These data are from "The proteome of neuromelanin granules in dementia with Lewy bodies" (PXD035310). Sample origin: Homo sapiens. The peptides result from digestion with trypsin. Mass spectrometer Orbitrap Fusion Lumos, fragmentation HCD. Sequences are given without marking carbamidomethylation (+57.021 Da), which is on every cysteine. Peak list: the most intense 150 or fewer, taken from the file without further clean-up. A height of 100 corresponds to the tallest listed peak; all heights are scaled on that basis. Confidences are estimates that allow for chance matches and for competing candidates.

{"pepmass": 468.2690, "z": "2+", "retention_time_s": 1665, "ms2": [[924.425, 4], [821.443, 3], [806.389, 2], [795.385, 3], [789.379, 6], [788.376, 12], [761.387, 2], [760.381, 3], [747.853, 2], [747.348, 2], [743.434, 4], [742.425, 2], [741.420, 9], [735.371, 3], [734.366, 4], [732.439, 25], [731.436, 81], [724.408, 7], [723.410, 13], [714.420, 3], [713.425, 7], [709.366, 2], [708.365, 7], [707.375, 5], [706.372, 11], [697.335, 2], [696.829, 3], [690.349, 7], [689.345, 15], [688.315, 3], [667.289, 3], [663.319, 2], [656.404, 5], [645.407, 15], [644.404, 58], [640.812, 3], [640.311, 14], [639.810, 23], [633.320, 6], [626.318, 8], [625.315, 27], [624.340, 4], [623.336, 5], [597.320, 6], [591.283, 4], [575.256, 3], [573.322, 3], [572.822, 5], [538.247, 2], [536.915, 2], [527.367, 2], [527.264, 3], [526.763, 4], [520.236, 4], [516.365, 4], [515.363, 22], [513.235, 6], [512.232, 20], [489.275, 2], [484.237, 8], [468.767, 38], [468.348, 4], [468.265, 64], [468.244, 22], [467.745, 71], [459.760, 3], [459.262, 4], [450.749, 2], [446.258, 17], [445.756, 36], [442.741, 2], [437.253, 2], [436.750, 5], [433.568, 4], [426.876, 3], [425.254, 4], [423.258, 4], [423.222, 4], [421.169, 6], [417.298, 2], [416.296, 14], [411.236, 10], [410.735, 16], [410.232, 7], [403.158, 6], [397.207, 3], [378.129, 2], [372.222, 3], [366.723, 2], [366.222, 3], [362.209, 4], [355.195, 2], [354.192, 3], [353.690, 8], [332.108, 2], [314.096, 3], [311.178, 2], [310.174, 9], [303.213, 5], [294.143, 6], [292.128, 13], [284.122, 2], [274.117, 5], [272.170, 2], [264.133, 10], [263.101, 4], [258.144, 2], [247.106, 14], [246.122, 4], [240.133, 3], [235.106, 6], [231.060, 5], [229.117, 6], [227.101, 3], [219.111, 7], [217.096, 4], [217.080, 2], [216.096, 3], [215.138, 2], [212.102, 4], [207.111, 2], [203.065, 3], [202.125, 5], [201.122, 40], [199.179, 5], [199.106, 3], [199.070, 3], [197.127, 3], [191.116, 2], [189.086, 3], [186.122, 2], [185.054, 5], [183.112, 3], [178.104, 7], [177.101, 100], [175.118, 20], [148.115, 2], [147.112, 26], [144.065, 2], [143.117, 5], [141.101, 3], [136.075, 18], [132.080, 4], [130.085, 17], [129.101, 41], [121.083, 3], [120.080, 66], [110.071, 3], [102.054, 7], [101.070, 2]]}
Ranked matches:
- YQEVLRK: 95%
PTMs: none
Molecular formula: C42H70N12O12
Precursor error: -0.2 ppm
Organism: Homo sapiens
Measured neutral mass: 934.523 Da
Peak annotations:
101.070  imm(Q)
102.054  imm(E)
129.101  y1-18
130.085  y1-17
136.075  imm(Y)
147.112  y1
148.115  y1 M+1
264.133  a2
274.117  b2-18
292.128  b2
303.213  y2
403.158  b3-18
416.296  y3
417.298  y3 M+1
421.169  b3
459.262  prec-18^2+
459.760  prec-18^2+ M+1
468.265  prec^2+
468.767  prec^2+ M+1
515.363  y4
516.365  y4 M+1
520.236  b4
633.320  b5
644.404  y5
645.407  y5 M+1